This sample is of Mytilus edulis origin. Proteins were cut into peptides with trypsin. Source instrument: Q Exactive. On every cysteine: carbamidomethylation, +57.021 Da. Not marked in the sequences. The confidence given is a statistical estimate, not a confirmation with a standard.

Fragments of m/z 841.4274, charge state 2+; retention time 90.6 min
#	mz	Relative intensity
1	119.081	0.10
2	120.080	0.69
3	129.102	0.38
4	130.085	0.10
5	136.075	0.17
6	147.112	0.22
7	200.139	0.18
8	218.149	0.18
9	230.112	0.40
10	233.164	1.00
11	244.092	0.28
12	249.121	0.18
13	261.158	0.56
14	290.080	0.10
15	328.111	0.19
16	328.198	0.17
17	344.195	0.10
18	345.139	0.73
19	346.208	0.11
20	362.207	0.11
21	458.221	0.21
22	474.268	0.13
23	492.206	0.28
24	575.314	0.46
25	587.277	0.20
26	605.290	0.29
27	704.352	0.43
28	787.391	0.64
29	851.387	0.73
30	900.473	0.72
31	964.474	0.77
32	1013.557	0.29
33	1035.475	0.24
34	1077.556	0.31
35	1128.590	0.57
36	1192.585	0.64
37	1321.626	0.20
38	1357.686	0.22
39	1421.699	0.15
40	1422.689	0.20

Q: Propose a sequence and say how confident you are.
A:
1. IFTQDIIM(ox)ETQQAK 0.99

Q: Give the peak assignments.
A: 120.080 immonium F; 129.102 y1-H2O; 130.085 y1-NH3; 147.112 y1; 200.139 y2-H2O; 218.149 y2; 230.112 int. TQ; 233.164 a2; 244.092 int. QD; 249.121 int. FT; 261.158 b2; 328.198 y3-H2O; 344.195 b3-H2O; 345.139 int. TQD; 346.208 y3; 362.207 b3; 458.221 int. TQDI; 474.268 y4; 492.206 int. FTQD; 575.314 y5; 587.277 b5-H2O; 605.290 b5; 704.352 y6; 787.391 y7-CH4SO; 851.387 y7; 900.473 y8-CH4SO; 964.474 y8; 1013.557 y9-CH4SO; 1077.556 y9; 1128.590 y10-CH4SO; 1192.585 y10; 1357.686 y12-CH4SO; 1421.699 y12

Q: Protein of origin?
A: STX1A (MEDL_1266, A0A8S3PPB4), residues 178 to 191.